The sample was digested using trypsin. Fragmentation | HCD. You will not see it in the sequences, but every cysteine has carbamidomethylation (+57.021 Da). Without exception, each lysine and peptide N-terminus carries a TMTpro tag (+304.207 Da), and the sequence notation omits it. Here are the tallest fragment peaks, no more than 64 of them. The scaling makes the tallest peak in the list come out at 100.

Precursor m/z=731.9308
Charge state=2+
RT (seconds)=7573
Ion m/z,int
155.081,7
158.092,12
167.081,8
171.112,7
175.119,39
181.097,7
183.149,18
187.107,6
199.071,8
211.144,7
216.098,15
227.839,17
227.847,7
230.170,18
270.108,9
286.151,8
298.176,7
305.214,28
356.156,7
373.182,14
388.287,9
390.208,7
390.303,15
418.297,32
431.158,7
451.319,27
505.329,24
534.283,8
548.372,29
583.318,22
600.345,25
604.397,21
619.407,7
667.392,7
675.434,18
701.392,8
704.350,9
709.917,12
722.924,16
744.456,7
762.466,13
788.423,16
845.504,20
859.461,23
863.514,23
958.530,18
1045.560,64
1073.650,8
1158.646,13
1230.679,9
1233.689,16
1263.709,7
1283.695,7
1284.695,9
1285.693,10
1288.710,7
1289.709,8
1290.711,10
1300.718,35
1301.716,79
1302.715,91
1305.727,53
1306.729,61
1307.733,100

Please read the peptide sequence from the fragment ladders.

From precursor m/z 731.9308 and charge 2+, the neutral mass comes to 1461.847 Da.

The y ladder begins at 19.018 (water plus a proton) and is read from the C-terminus:
y1 175.119: +156.101 = R
y3 390.208: +215.089 = a mass that would fit N + T, or Q + S
y5 600.345: +210.137 = a mass that would fit L/I + P
y6 701.392: +101.047 = T
y7 788.423: +87.031 = S
y8 859.461: +71.038 = A
y9 958.530: +99.069 = V
y10 1045.560: +87.030 = S
From the final y ion to the whole peptide (MH+): 417.29 = L/I with the terminal +304.21

b fragments, read from the N-terminus, starting with one proton (1.007):
b1 418.297: +417.290 = L/I with the terminal +304.21
b2 505.329: +87.032 = S
b3 604.397: +99.068 = V
b4 675.434: +71.037 = A
b5 762.466: +87.032 = S
b6 863.514: +101.048 = T
b8 1073.650: +210.136 = a mass that would fit L/I + P
What remains between the final b ion and the whole peptide (MH+, less water)? 371.19 = an open gap

So far the sequence reads LSVAST[210.136][215.089]R, with masses in place of the unread parts. Read L as L or I.

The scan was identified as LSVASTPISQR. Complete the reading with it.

- PI: calculated 210.137, observed 210.136
- SQ: calculated 215.091, observed 215.089
Calculated mass 1461.848 Da; observed 1461.847 Da.

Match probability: 0.99
What each peak is: 175.12 = y1, 390.21 = y3, 600.35 = y5, 701.39 = y6, 788.42 = y7, 859.46 = y8, 958.53 = y9, 1045.56 = y10, 418.30 = b1, 505.33 = b2, 604.40 = b3, 675.43 = b4, 762.47 = b5, 863.51 = b6, 1073.65 = b8, 158.09 = y1-NH3, 286.15 = y2-NH3, 373.18 = y3-NH3, 583.32 = y5-NH3, 744.46 = b5-H2O, 845.50 = b6-H2O, 390.30 = a1, 722.92 = precursor-H2O²⁺, 298.18 = PIS internal, 305.21 = whole tag